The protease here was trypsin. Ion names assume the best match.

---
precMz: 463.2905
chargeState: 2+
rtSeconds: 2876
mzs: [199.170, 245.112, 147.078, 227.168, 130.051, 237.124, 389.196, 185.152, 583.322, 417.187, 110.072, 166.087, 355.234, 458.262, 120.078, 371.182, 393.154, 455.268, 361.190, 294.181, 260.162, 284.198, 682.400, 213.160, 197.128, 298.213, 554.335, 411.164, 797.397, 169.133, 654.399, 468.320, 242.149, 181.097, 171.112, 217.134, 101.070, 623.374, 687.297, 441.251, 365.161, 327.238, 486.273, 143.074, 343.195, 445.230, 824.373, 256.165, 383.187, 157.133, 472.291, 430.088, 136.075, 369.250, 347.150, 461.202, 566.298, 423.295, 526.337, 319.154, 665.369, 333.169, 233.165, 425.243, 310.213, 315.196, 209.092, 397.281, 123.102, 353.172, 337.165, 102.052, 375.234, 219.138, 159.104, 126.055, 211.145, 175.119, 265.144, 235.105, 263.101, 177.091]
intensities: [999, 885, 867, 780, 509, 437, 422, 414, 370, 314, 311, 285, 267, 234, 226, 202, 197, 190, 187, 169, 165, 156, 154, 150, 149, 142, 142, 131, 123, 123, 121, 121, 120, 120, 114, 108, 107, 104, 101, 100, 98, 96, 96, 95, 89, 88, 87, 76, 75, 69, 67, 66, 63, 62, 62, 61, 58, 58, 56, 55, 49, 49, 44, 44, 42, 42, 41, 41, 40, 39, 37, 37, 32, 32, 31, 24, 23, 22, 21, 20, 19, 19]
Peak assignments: 147.078 [y1] | 260.162 [y2] | 458.262 [y4] | 213.160 [b2] | 284.198 [b3] | 355.234 [b4] | 468.320 [b5] | 130.051 [y1-NH3] | 242.149 [y2-H2O] | 343.195 [y3-H2O] | 327.238 [a4] | 101.070 [Imm-Q]
Best hit: IVAALPTIQ (prob. 0.99)
Formula: C43H76N10O12; Theoretical neutral mass: 924.5644 Da; Mass error: +2.2 ppm; Intensity explained: 22%; Bonds covered: 6 of 8; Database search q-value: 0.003; Peptide ends: one end was not made by the enzyme; Order not fixed by the main ion series: I1-V2, P6-T7